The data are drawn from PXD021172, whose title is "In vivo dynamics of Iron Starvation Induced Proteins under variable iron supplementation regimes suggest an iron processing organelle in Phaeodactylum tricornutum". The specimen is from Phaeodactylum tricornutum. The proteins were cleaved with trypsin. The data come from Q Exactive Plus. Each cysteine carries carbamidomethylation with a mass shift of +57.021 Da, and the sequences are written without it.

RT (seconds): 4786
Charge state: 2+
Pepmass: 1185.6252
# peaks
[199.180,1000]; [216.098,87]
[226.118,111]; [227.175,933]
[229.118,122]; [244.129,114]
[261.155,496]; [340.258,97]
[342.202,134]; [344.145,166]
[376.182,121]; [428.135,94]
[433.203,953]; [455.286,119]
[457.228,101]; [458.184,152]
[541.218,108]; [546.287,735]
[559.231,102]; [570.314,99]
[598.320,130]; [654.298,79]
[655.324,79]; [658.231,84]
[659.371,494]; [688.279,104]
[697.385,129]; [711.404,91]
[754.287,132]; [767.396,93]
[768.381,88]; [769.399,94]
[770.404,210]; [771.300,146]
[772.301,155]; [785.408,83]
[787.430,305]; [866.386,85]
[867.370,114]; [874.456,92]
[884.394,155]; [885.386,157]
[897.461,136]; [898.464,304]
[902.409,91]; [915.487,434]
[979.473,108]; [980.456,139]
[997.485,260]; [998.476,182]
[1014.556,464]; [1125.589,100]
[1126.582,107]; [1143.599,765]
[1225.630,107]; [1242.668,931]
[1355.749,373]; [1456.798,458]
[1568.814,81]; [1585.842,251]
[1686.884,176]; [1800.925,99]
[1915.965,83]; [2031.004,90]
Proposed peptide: IILDDNTETIVEVQQLLGDNK (99%)
Mods: none | Elemental formula: C102H172N26O38 | Matched intensity: 80% | Bond coverage: 18 of 20 | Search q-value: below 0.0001 | Species: Phaeodactylum tricornutum
Peak annotations: a2 199.180, NT internal 216.098, b2 227.175, LD internal 229.118, y2-NH3 244.129, y2 261.155, b3 340.258, ILD internal 342.202, LDD internal 344.145, y3 376.182, y4 433.203, b4 455.286, ILDD internal 457.228, LDDN internal 458.184, y5 546.287, b5 570.314, y6 659.371, b7-H2O 767.396, b7-NH3 768.381, y7-NH3 770.404, b7 785.408, y7 787.430, y8-NH3 898.464, y8 915.487, b9-H2O 997.485, y9 1014.556, y10-H2O 1125.589, y10-NH3 1126.582, y10 1143.599, y11-NH3 1225.630, y11 1242.668, y12 1355.749, y13 1456.798, y14-NH3 1568.814, y14 1585.842, y15 1686.884, y16 1800.925, y17 1915.965